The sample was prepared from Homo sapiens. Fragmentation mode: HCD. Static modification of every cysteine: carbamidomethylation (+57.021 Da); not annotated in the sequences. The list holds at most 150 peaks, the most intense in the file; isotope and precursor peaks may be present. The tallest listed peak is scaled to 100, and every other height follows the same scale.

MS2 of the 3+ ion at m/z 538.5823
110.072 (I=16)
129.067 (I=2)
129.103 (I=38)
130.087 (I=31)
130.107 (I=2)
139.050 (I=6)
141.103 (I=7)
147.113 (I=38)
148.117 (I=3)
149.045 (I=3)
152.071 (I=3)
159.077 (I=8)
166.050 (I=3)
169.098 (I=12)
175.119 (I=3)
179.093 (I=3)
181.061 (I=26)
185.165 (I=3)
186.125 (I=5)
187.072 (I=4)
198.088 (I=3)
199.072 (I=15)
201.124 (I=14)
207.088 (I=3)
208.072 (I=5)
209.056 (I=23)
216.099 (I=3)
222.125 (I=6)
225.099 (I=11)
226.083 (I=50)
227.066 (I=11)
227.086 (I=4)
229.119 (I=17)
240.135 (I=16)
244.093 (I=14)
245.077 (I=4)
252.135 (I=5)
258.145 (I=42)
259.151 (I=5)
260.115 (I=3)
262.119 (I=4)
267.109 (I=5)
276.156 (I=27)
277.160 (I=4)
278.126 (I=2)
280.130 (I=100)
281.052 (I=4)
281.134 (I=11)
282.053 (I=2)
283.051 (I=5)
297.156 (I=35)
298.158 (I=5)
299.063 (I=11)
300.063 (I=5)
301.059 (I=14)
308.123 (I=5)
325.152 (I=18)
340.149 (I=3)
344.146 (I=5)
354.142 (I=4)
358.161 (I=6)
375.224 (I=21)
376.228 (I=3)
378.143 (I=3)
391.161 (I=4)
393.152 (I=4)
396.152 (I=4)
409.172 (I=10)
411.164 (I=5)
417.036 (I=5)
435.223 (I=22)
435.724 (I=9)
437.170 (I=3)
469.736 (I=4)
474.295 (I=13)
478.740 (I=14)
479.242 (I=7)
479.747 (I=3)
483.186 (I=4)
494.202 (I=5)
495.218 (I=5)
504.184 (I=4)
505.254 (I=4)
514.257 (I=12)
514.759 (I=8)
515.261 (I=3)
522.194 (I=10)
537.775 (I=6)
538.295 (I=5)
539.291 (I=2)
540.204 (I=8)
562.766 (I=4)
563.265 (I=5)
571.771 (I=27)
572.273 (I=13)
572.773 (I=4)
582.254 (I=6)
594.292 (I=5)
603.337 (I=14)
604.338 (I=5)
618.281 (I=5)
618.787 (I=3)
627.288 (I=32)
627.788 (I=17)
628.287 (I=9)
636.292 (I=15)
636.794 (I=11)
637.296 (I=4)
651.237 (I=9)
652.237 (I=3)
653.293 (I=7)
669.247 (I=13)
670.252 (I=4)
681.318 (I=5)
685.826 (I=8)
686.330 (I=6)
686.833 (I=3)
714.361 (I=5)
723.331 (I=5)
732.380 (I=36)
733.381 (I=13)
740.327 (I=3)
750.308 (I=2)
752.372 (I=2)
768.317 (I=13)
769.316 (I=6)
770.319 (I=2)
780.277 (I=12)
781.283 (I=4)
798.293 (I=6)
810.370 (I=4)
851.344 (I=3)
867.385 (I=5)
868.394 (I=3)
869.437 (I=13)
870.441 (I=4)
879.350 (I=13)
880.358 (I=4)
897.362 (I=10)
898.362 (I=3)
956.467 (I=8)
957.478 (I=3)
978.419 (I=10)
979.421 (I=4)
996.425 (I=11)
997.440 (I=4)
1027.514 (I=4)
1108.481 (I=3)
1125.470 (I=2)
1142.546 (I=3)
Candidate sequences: {"ENVEDASHEEVVEK": "near certain, 99%"}
Monoisotopic mass: 1612.7217 Da | Error: +2.1 ppm | Matched intensity: 56% | Cleavages seen: 12 of 13 | Observed mass: 1612.725 Da | Order taken from the database: E1-N2
Annotated peaks: immonium H 110.072; y1-H2O 129.103; y1-NH3 130.087; y1-H2O iso1 130.107; y1 147.113; y1 iso1 148.117; AS internal 159.077; DA internal 187.072; VE-CO internal 201.124; SH-H2O internal 207.088; a2 216.099; SH internal 225.099; b2-H2O 226.083; b2-NH3 227.066; b2-H2O iso1 227.086; VE internal 229.119; b2 244.093; ED internal 245.077; y2-H2O 258.145; y2-H2O iso1 259.151; HE internal 267.109; y2 276.156; y2 iso1 277.160; b3-H2O 325.152; EEV-H2O internal 340.149; VED internal 344.146; SHE internal 354.142; EEV internal 358.161; y3 375.224; y3 iso1 376.228; HEE-H2O internal 378.143; HEE internal 396.152; DASH internal 411.164; y7 2+ 435.223; y7 2+ iso1 435.724; y8-H2O 2+ 469.736; y4 474.295; y8 2+ 478.740; y8 2+ iso1 479.242; y8 2+ iso2 479.747; SHEE internal 483.186; HEEV internal 495.218; y9-H2O 2+ 505.254; y9 2+ 514.257; y9 2+ iso1 514.759; y9 2+ iso2 515.261; y10-H2O 2+ 562.766; y10-H2O 2+ iso1 563.265; y10 2+ 571.771; y10 2+ iso1 572.273; y10 2+ iso2 572.773; y5 603.337; y5 iso1 604.338; y11-H2O 2+ 627.288; y11-H2O 2+ iso1 627.788; y11-H2O 2+ iso2 628.287; y11 2+ 636.292; y11 2+ iso1 636.794; y11 2+ iso2 637.296; y12 2+ 685.826; y12 2+ iso1 686.330; y12 2+ iso2 686.833; y6 732.380; y6 iso1 733.381; y7 869.437; y7 iso1 870.441; y8 956.467; y8 iso1 957.478; y9 1027.514; y10 1142.546